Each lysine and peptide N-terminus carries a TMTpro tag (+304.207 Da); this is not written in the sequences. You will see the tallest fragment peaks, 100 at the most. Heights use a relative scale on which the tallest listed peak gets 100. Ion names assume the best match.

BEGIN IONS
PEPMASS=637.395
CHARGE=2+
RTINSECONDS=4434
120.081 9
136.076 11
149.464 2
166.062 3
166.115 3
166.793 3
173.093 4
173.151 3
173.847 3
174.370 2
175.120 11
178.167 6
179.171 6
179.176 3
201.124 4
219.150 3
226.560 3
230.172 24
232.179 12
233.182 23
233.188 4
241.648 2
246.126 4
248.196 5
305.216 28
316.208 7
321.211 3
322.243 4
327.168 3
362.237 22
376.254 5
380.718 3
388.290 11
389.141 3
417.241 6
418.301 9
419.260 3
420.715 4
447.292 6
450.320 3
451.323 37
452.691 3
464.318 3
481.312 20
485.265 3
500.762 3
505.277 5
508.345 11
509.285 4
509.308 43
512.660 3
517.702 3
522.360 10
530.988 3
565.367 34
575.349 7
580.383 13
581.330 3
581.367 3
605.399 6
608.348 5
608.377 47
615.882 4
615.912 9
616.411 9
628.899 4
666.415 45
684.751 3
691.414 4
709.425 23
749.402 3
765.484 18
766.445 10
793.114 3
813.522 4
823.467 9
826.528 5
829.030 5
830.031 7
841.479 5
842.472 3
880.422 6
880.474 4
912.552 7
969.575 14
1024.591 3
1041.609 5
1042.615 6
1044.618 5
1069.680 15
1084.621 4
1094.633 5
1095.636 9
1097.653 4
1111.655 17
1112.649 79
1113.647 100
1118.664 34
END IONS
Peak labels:
- 120.08: F immonium
- 305.22: cleaved tag
- 362.24: b1
- 451.32: y1
- 481.31: a2
- 508.35: y2
- 509.31: b2
- 565.37: y3
- 580.38: a3
- 608.38: b3
- 666.42: y4
- 691.41: b4-H2O
- 709.43: b4
- 765.48: y5
- 766.45: b5
- 823.47: b6
- 912.55: y6
Likeliest peptide: GFVTGGK (99%)
Molecular formula: C46[13C]14H98N10[15N]4O15
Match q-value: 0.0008

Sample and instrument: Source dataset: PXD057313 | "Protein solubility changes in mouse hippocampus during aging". Sample origin: Mus musculus. Sample conditions: run type: fraction series; material: hippocampus; fraction: 15. Proteins were subjected to digestion with trypsin. Run on Orbitrap Exploris 480, fragmented with HCD.